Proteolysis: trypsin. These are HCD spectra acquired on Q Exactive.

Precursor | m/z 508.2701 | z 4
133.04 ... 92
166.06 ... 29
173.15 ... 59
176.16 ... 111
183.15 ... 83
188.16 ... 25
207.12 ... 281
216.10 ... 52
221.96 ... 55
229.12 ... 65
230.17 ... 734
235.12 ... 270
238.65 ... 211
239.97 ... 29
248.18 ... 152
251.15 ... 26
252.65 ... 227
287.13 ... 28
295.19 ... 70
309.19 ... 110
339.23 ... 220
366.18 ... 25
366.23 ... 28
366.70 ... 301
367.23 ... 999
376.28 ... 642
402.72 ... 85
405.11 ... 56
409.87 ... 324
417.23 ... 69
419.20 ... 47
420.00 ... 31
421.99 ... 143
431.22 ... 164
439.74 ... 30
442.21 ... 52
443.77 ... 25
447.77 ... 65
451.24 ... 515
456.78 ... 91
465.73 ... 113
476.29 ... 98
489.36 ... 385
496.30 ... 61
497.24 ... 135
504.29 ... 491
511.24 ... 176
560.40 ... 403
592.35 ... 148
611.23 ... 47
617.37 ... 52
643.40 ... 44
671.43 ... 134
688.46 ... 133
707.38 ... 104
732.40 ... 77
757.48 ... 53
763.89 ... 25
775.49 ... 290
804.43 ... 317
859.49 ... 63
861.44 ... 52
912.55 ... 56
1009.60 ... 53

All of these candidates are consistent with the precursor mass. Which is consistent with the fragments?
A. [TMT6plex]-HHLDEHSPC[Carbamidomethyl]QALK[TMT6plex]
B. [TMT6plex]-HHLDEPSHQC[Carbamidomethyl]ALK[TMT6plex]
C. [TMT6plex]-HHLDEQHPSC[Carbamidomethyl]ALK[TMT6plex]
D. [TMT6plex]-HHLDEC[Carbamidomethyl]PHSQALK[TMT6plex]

Answer: D
Matched ions (b and y): 14 for A, 13 for B, 13 for C and 20 for D.

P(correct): 0.99
Peak labels: 367.23: b1, 230.17: intact tag, 376.28: y1, 504.29: b2, 560.40: y3, 489.36: y2, 366.70: b4²⁺, 775.49: y5, 207.12: internal PH-CO, 235.12: internal PH, 252.65: b2²⁺, 339.23: a1, 511.24: b6²⁺, 431.22: b5²⁺, 671.43: y4-NH3, 688.46: y4, 309.19: b3²⁺, 476.29: a2, 133.04: imm C(cam), 456.78: y6²⁺, 732.40: b4, 447.77: y6-H2O²⁺, 229.12: internal LD, 496.30: y7-H2O²⁺, 912.55: y6, 405.11: internal DEC[Carbamidomethyl], 757.48: y5-H2O, 1009.60: y7, 617.37: b3, 216.10: internal SQ, 861.44: b5, 419.20: b8³⁺, 287.13: internal SQA, 251.15: internal HL, 366.18: internal HLD, 763.89: y11²⁺